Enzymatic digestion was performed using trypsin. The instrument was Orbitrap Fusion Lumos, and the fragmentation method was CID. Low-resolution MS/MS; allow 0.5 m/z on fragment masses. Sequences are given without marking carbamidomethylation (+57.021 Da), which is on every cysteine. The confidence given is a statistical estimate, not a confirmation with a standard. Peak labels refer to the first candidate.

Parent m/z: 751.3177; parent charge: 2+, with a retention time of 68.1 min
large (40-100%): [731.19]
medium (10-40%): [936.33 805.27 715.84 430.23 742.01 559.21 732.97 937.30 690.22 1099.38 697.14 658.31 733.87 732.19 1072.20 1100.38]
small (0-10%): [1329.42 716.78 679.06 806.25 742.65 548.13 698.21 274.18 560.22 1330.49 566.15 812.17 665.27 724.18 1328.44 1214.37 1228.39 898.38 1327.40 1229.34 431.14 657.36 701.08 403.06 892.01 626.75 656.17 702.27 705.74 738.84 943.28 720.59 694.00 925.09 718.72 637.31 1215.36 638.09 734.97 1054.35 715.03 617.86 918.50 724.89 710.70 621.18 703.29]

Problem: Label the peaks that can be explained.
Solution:
- 274.18: y2 +VR
- 430.23: y4 +GV
- 559.21: y5 +E
- 690.22: y6 +M
- 805.27: y7 +D
- 936.33: y8 +M
- 1099.38: y9 +Y
- 1214.37: y10 +D
- 1329.42: y11 +D
- 665.27: y11(2+)
- 403.06: b4
- 566.15: b5 +Y
- 697.14: b6 +M
- 812.17: b7 +D
- 943.28: b8 +M
- 1072.20: b9 +E
- 1228.39: b11 +GV
- 1327.40: b12 +V
- 548.13: b5-18
- 679.06: b6-18
- 1054.35: b9-18
- 742.01: p-18(2+)
- 431.14: y4 isotope
- 560.22: y5 isotope
- 806.25: y7 isotope
- 937.30: y8 isotope
- 1100.38: y9 isotope
- 1215.36: y10 isotope
- 1229.34: b11 isotope
- 1330.49: y11 isotope

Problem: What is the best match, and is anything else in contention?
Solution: TADDYMDMEGVVR, 99%

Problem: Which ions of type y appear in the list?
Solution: y2, y4, y5, y6, y7, y8, y9, y10 and y11.

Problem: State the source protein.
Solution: Chemosensory protein (A0A220K8M0), residues 45 to 57 (other genes whose proteins hold it: 2).

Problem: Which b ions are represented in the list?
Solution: b4, b5, b6, b7, b8, b9, b11 and b12.

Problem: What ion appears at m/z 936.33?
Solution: m/z 936.33 is y8: the last 8 residues (MDMEGVVR), charge 1+.